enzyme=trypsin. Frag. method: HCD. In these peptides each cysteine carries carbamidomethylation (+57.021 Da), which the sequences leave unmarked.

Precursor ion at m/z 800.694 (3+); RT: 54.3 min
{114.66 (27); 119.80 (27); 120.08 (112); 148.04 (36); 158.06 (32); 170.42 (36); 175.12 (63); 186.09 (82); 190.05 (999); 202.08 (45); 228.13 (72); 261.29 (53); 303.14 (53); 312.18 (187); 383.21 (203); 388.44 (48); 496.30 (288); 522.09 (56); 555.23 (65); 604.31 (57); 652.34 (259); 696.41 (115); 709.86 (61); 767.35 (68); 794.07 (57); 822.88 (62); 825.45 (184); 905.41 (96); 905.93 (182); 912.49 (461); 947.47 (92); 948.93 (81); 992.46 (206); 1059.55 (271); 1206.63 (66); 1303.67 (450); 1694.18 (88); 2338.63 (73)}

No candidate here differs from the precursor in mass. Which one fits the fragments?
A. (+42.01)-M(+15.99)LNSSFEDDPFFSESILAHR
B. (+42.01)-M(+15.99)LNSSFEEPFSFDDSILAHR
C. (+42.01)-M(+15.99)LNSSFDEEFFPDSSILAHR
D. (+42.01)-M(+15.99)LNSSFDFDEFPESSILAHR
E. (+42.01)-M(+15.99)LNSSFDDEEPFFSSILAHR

A ((+42.01)-M(+15.99)LNSSFEDDPFFSESILAHR).

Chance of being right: 99%
Annotated peaks:
190.05	b1
912.49	y8
1303.67	y11
496.30	y4
1059.55	y9
652.34	y11++
992.46	y17++
383.21	y3
312.18	y2
825.45	y7
696.41	y6
120.08	Imm-F
905.41	y15++
948.93	y16++
228.13	LN internal
767.35	y13++
1206.63	y10
175.12	y1
822.88	y14-H2O++
709.86	y12++
303.14	b2
202.08	NS internal